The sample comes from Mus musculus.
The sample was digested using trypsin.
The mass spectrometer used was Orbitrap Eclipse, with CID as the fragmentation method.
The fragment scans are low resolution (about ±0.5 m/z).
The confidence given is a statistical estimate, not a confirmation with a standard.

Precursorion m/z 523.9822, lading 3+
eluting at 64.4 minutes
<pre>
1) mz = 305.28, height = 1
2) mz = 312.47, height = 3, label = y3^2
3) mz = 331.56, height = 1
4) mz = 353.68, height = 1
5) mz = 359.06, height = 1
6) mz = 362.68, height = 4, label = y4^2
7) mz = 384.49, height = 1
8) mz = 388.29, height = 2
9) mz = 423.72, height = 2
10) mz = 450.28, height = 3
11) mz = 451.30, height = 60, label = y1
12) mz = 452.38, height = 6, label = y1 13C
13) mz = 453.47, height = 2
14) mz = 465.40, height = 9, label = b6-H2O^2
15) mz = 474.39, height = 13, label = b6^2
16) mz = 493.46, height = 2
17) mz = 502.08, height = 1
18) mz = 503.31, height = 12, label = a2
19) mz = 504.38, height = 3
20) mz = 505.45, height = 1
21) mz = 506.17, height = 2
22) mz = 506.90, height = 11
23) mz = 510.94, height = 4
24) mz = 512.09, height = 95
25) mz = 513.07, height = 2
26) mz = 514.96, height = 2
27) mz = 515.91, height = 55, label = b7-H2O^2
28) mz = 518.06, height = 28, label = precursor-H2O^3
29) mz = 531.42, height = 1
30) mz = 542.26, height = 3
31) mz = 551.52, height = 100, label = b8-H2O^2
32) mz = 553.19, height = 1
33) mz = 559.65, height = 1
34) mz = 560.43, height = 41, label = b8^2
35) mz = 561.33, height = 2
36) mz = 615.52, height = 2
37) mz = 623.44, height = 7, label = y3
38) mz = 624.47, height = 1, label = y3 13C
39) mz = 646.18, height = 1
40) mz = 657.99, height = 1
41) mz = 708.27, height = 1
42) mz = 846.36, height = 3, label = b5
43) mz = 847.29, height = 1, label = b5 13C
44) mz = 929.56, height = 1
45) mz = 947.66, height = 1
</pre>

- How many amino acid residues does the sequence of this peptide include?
  Length: 9 residues.

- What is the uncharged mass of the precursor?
  (m/z − 1.00728) × 3 = 1568.925 Da.

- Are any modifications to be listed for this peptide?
  Yes. Reportable: a TMTpro tag on the N-terminus and a TMTpro tag on K9.

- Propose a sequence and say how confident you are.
  (+304.21)-LIDAETTAK(+304.21), very strong

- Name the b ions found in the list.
  b5, b6 and b8.

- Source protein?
  Triokinase/FMN cyclase (Tkfc, Q8VC30), residues 326 to 334.

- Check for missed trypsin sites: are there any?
  None present.